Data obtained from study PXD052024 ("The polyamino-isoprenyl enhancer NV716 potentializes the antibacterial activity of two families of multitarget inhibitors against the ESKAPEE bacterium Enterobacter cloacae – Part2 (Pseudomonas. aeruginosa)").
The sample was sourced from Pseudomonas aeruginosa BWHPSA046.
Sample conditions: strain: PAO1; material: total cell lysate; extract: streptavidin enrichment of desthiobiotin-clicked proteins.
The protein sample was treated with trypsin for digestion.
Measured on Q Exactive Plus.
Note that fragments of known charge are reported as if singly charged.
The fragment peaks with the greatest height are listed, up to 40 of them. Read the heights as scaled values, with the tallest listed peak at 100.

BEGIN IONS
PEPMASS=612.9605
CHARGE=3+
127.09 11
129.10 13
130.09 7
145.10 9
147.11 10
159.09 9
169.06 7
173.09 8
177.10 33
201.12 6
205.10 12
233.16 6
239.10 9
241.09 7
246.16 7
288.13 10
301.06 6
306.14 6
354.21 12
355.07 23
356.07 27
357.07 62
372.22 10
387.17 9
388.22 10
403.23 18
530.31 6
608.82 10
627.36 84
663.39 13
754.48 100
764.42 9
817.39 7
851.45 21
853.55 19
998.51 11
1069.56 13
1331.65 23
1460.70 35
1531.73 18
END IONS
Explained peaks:
y6: 530.31
y7 +P: 627.36
y8 +H: 764.42
y9 +S: 851.45
y10 +F: 998.51
y11 +A: 1069.56
y12^2+ +F: 608.82
y13 +D: 1331.65
y14 +E: 1460.70
y15 +A: 1531.73
b2 +GF: 205.10
b3 +T: 306.14
b3-H2O: 288.13
a2: 177.10
int. TA-CO: 145.10
int. TA: 173.09
ID: GFTAEDFAFSHPGGALGR
Confidence: 99%
Mods: none; Calculated monoisotopic mass: 1835.8591 Da; Mass error: +0.3 ppm; Explained intensity: 43%; Backbone bonds with an ion: 11 of 17; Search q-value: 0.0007; Protein's organism: Pseudomonas aeruginosa; Order not shown by the fragments: G1-F2, G13-R18